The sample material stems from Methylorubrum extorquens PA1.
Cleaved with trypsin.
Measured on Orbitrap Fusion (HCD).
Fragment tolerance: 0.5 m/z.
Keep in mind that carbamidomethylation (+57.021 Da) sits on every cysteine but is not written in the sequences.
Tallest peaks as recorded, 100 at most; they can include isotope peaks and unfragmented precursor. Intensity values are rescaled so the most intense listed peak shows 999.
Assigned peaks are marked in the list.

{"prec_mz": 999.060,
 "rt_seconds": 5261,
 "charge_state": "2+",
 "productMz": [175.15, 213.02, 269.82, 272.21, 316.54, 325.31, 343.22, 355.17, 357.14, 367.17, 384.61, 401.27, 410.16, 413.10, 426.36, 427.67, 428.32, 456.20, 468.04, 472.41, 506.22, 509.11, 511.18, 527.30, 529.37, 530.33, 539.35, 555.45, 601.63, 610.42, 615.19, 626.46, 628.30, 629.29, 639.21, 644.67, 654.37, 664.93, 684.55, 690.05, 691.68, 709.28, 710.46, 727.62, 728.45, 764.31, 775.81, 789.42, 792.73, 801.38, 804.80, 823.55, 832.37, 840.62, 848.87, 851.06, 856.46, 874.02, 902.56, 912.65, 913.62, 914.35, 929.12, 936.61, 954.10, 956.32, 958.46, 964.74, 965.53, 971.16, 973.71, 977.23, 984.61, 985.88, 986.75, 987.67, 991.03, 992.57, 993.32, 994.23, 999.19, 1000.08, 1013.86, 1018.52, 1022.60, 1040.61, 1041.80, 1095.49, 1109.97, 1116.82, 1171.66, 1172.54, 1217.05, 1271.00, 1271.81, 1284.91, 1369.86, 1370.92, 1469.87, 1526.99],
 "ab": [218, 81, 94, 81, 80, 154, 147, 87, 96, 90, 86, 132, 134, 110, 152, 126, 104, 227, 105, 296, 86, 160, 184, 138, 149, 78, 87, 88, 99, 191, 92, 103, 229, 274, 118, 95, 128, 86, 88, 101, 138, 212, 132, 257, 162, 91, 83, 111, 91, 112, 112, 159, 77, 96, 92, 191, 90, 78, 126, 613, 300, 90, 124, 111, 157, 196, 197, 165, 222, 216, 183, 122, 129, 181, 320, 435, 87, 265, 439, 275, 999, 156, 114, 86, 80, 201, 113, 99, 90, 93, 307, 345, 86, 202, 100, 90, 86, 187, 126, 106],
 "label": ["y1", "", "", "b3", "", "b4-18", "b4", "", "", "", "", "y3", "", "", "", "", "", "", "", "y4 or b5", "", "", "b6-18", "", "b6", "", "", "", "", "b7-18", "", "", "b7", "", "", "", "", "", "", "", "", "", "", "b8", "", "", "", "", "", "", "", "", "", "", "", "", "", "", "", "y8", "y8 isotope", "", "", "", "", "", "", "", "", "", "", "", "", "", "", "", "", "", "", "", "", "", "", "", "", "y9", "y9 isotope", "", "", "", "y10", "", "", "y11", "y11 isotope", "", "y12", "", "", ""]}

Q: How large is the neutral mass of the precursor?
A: 1996.105 Da [(m/z − 1.00728) × 2].

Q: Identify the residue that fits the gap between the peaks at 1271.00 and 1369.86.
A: gap=98.86; residue=valine (V); residue mass=99.07

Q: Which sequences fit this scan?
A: TAVAEGVVVMQPETLALIR - secure, 99%

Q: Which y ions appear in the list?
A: y1, y3, y8, y9, y10, y11 and y12.